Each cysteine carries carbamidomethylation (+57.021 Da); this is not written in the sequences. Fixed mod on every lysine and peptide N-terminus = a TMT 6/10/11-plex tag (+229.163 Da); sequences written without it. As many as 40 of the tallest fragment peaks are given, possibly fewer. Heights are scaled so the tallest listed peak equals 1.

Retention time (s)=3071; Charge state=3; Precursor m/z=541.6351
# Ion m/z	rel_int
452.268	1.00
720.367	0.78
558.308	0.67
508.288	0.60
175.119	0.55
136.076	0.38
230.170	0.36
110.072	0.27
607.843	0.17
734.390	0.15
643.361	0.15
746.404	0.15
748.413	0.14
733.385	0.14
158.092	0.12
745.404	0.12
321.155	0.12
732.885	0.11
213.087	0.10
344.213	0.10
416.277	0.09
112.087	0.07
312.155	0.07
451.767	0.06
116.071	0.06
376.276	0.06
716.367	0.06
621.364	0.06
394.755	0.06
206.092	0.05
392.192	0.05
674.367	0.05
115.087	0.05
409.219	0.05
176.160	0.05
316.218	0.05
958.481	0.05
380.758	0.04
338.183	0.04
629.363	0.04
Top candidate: NSKDPDVAYR, probability 99%
Mods: only the fixed ones
Intensity explained: 75%
Bonds covered: 7 of 9
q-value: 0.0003
Organism: Mus musculus
Observed mass: 1621.883 Da
Stretches of unproven order: S2-K3, P5-D6
Identified fragments:
| m/z | ion |
|---|---|
| 175.119 | y1+ |
| 338.183 | y2+ |
| 409.219 | y3+ |
| 508.288 | y4+ |
| 720.367 | y6+ |
| 344.213 | b1+ |
| 394.755 | b3++ |
| 452.268 | b4++ |
| 558.308 | b6++ |
| 607.843 | b7++ |
| 643.361 | b8++ |
| 158.092 | y1-NH3+ |
| 321.155 | y2-NH3+ |
| 392.192 | y3-NH3+ |
| 316.218 | a1+ |
| 213.087 | internal-DP |
| 312.155 | internal-PDV |
| 112.087 | imm(R-NH3) |
| 136.076 | imm(Y) |
| 230.170 | whole tag |

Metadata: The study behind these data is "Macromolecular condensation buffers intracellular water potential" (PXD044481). The sample analysed here came from Mus musculus. Recorded for this sample: material: primary lung fibroblasts; tmt channels: control, hypoosmotic, hyperosmotic, low temperature, high temperature (duplicates) mixed in one run. The peptides result from digestion with trypsin. Run on Q Exactive, fragmented with HCD.